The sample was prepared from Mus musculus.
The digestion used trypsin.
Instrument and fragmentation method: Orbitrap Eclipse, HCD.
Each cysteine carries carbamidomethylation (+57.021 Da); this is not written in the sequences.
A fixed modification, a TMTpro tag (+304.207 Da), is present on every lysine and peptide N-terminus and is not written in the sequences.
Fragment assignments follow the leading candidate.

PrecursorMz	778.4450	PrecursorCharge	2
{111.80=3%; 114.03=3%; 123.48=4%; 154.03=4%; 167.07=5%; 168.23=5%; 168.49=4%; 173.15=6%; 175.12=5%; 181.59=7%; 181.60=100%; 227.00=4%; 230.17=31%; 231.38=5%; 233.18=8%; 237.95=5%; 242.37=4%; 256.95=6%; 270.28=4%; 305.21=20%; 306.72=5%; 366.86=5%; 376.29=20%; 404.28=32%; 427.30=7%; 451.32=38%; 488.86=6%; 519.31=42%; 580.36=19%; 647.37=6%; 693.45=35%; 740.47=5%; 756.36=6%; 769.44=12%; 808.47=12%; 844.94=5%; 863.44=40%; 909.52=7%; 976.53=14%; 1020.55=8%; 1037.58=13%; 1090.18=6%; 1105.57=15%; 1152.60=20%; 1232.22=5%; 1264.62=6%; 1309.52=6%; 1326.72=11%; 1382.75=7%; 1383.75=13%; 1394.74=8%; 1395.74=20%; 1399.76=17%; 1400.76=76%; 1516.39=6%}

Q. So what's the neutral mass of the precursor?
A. The calculation (m/z − 1.00728) × 2 returns 1554.875 Da.

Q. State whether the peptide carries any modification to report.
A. Nope.

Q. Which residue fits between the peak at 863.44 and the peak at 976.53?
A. A difference of 113.09 is observed; it matches leucine or isoleucine (L/I), residue mass 113.08.

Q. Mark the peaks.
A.
305.21 → cleaved tag
376.29 → a1
404.28 → b1
451.32 → y1
519.31 → b2
580.36 → y2
647.37 → b3
693.45 → y3
769.44 → p-H2O^2
808.47 → y4
863.44 → b5
909.52 → y5
976.53 → b6
1020.55 → y6-NH3
1037.58 → y6
1105.57 → b7
1152.60 → y7

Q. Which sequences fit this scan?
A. VDQTDLEK
Estimated confidence: 99%
Also possible: -

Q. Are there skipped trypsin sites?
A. No missed sites.

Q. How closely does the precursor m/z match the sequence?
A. Error in ppm: +0.3 (calculated m/z 778.4448).

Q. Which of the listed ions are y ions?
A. y1, y2, y3, y4, y5, y6 and y7.

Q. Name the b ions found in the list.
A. b1, b2, b3, b5, b6 and b7.